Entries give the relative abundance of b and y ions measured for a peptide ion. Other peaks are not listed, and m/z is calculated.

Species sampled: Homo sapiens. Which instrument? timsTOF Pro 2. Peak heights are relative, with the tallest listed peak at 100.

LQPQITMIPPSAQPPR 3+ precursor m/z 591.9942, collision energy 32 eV
339.2027 100.0% b3,
369.2245 45.7% y3,
376.7061 84.4% y7^2+,
425.2325 93.0% y8^2+,
467.2613 60.7% b4,
497.2831 79.6% y4,
547.2948 65.6% y10^2+,
568.3202 43.6% y5,
655.3522 42.5% y6,
681.3930 68.8% b6,
752.4050 72.0% y7,
812.4335 78.0% b7,
849.4577 55.9% y8,
925.5176 48.9% b8

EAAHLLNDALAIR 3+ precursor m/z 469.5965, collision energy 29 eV
288.2030 100.0% y2,
359.2401 68.7% y3,
409.1830 97.3% b4,
443.2613 87.5% y8^2+,
472.3242 51.4% y4,
522.2671 69.7% b5,
543.3613 69.2% y5,
635.3511 61.1% b6,
639.3699 49.2% y12^2+,
658.3882 69.7% y6,
772.4312 41.6% y7,
864.4210 44.3% b8,
885.5153 62.2% y8,
998.5993 71.3% y9

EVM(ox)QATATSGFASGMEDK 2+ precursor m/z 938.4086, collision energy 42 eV
522.2228 42.5% y4,
575.2494 100.0% b5,
579.2443 56.8% y5,
666.2763 48.0% y6,
676.2971 48.7% b6,
737.3134 38.5% y7,
747.3342 44.7% b7,
848.3818 38.1% b8,
884.3818 47.6% y8,
941.4033 33.3% y9,
992.4354 37.0% b10,
1028.4353 23.4% y10,
1129.4830 38.1% y11,
1200.5201 13.5% y12,
1210.5409 24.9% b12,
1301.5677 61.5% y13,
1372.6050 12.5% y14

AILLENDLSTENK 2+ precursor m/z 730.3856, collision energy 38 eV
298.2125 44.8% b3,
390.1983 48.4% y3,
411.2966 41.9% b4,
491.2460 45.4% y4,
540.3392 40.7% b5,
578.2780 22.7% y5,
654.3821 31.3% b6,
691.3621 100.0% y6,
806.3890 20.1% y7,
920.4319 32.7% y8,
969.5251 8.3% b9,
1049.4746 19.8% y9,
1162.5586 21.8% y10,
1275.6427 24.2% y11

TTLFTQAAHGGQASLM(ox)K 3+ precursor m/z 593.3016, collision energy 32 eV
294.1482 32.8% y2,
463.2551 24.5% b4,
472.7346 35.1% y9^2+,
494.2643 27.0% y4,
543.7717 33.3% y11^2+,
607.8010 2.5% y12^2+,
658.3248 100.0% y13^2+,
731.8590 96.3% y14^2+,
750.3815 38.7% y7,
763.3985 20.8% b7,
788.4011 33.6% y15^2+,
807.4029 27.7% y8,
838.9249 48.8% y16^2+,
944.4619 27.2% y9,
1015.4990 25.7% y10,
1086.5360 29.9% y11

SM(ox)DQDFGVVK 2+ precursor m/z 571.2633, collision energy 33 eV
246.1812 85.5% y2,
345.2496 64.1% y3,
402.2711 41.4% y4,
549.3395 43.8% y5,
593.1872 41.4% b5,
664.3665 59.8% y6,
740.2556 66.8% b6,
792.4250 8.6% y7,
896.3455 67.6% b8,
907.4520 100.0% y8

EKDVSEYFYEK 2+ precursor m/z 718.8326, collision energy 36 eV
373.1718 72.6% b3,
439.2187 100.0% y3,
472.2402 51.9% b4,
586.2872 55.6% y4,
749.3505 38.6% y5,
851.3781 37.4% b7,
878.3931 14.1% y6,
965.4251 32.0% y7,
1064.4935 61.0% y8,
1179.5205 31.5% y9